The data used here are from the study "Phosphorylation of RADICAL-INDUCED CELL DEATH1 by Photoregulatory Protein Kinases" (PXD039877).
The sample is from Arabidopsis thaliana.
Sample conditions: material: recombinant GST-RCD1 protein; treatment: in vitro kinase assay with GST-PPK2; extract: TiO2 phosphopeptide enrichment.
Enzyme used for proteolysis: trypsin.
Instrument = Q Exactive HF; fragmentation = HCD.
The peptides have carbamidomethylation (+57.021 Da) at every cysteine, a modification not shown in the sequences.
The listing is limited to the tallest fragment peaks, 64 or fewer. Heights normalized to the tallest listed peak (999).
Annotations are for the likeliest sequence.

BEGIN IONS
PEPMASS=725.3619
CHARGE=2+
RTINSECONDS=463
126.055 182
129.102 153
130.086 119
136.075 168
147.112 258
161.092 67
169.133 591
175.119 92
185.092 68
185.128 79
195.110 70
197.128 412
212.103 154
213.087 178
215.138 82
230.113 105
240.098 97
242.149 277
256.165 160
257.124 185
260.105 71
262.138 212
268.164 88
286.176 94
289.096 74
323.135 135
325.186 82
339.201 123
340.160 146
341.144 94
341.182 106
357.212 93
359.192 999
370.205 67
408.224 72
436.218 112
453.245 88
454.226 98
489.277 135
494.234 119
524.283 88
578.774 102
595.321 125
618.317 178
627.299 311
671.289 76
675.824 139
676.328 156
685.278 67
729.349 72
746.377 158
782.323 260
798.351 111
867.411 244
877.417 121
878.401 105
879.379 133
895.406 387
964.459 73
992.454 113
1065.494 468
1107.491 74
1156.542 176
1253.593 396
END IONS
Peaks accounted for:
147.112 y(1) +K
262.138 y(2) +D
359.192 y(3) +P
1156.542 y(10)
578.774 y(10)^2+
1253.593 y(11) +P
627.299 y(11)^2+
675.824 y(12)^2+ +P
197.128 b(2) +VP
129.102 y(1)-H2O
130.086 y(1)-NH3
341.182 y(3)-H2O
169.133 a(2)
339.201 internal-QIP
454.226 internal-QIPD
494.234 internal-PPNGQ
676.328 y(12)^2+ isotope
ID: VPPPNGQCQIPDK (0.99)
Mods: only the fixed ones
Formula: C62H100N18O20S
Mass error: +0.7 ppm
Intensity explained: 42%
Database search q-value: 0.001
Precursor neutral mass: 1448.709 Da
Termini: one end was not made by the enzyme